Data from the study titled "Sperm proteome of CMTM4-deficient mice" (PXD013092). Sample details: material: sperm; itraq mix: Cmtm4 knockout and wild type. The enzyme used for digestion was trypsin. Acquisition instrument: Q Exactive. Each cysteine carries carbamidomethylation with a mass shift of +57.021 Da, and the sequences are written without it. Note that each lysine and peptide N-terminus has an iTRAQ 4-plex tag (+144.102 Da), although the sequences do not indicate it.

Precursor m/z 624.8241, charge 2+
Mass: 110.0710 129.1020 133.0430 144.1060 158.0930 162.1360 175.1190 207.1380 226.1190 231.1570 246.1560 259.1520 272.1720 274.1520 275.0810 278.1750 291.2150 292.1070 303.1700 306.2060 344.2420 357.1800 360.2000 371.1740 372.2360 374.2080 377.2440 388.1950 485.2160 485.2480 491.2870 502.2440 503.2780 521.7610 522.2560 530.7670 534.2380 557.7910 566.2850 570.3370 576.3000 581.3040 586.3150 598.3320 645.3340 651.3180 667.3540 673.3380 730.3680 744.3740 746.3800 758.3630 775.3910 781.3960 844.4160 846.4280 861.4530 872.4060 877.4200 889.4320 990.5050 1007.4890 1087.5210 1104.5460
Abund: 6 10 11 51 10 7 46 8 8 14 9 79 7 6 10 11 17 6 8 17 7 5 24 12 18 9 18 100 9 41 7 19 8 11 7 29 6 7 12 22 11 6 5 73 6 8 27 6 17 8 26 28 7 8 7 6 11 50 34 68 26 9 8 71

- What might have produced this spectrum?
  NIMTQNVER (near certain)

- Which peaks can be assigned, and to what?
  259.1520 b1
175.1190 y1
877.4200 y7
990.5050 y8
746.3800 y6
372.2360 b2
231.1570 a1
158.0930 y1-NH3
503.2780 b3
344.2420 a2
846.4280 b6
645.3340 y5
586.3150 b4-H2O

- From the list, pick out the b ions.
  b1, b2, b3 and b6.